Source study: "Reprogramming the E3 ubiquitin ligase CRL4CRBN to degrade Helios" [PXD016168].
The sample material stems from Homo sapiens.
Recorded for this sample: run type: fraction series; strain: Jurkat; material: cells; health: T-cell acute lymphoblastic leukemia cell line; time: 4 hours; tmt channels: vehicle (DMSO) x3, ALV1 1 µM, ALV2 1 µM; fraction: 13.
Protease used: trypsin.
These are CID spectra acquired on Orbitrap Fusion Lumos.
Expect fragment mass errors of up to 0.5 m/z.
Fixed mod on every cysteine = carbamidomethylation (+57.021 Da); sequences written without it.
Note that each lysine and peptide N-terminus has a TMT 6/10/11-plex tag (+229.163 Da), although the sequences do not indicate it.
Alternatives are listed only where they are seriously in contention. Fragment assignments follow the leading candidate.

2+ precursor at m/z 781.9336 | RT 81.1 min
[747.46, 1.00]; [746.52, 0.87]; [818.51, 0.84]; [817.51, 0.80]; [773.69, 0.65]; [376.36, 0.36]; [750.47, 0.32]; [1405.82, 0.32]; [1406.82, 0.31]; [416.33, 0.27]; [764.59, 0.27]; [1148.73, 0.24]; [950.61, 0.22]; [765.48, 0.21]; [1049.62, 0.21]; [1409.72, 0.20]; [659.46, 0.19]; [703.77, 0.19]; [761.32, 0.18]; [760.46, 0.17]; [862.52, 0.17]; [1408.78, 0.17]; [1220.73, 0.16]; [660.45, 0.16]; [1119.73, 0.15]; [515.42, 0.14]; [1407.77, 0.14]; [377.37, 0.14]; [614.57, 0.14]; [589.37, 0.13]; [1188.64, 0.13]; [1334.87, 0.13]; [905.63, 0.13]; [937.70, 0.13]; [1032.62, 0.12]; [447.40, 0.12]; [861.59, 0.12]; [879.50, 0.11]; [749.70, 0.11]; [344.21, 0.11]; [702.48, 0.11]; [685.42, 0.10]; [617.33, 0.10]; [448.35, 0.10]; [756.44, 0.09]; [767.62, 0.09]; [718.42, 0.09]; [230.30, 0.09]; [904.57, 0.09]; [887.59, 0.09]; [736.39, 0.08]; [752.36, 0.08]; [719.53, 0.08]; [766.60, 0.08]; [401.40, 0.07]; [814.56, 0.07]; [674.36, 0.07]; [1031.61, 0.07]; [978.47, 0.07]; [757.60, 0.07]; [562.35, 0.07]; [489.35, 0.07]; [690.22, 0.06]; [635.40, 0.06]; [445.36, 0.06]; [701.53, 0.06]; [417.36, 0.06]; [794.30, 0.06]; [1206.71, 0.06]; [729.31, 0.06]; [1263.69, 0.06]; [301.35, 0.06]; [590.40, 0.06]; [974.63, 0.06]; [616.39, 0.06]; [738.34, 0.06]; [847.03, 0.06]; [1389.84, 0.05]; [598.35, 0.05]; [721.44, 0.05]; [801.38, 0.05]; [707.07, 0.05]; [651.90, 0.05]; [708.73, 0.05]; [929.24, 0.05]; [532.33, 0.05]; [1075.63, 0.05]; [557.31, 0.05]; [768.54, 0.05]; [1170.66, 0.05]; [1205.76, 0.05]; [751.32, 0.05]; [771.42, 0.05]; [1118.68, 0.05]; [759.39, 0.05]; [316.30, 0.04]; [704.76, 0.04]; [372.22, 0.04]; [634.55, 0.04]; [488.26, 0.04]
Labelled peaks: {"y4+": 746.52, "b6+": 817.51, "y1+": 376.36, "y3+": 659.46, "b3-NH3+": 515.42, "b4+": 589.37, "y5+": 861.59, "b1+": 344.21, "b5+": 702.48, "b5-NH3+": 685.42, "b7+": 904.57, "b7-NH3+": 887.59, "y7+": 1031.61, "y2+": 562.35, "b2+": 445.36, "b4+ isotope": 590.40, "y6+": 974.63, "b3+": 532.33, "b9-NH3+": 1170.66, "y8+": 1118.68, "a1+": 316.30}
Peptide call: NTSGIDSPWK
Estimated probability: 99%
Next best: none close
Mass error: +1.3 ppm | Matched intensity: 25% | Cleavages seen: 9 of 9 | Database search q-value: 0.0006 | Stretches of unproven order: none